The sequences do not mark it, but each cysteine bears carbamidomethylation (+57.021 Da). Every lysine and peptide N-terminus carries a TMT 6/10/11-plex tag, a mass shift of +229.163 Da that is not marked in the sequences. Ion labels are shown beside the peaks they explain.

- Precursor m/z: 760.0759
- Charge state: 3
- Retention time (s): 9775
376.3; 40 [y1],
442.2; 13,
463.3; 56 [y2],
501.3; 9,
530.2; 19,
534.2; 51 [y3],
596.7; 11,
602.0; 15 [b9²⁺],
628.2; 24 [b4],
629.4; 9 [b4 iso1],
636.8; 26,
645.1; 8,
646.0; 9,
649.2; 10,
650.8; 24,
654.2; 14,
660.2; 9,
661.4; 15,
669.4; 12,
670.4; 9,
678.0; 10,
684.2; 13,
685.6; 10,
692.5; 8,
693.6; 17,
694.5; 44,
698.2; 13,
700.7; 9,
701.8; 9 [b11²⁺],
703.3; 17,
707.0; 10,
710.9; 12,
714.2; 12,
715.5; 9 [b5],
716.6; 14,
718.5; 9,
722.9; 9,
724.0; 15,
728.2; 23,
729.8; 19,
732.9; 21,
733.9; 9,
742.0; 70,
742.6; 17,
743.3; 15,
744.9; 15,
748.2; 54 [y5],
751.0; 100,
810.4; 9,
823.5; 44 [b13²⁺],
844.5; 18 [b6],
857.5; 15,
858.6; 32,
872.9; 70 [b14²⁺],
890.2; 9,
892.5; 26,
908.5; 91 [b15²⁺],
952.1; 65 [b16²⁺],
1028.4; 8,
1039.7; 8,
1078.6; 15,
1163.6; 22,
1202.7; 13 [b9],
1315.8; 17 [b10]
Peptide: VSVLSENDELSQDVASK (99%)
Mods: only the fixed ones
Molecular formula: C91[13C]8H166N22[15N]2O36
Bond coverage: 11 of 16
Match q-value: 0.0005
Measured neutral mass: 2277.206 Da
Specificity: one end was not made by the enzyme

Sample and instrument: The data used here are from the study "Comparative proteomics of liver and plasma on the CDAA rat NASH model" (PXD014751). The sample under study is from Rattus norvegicus. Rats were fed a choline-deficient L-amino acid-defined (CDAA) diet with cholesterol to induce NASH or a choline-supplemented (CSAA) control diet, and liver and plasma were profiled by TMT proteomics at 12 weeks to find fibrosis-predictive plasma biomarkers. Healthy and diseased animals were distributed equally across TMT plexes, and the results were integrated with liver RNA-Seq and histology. Conditions of this sample: strain: Han Wistar (RjHan:WI); time: 12 weeks on diet; diet: CDAA and CSAA animals mixed in one TMT plex. Enzyme used for proteolysis: trypsin. Instrument = Orbitrap Fusion Lumos; fragmentation = CID. MS2 resolution: low (0.5 m/z tolerance).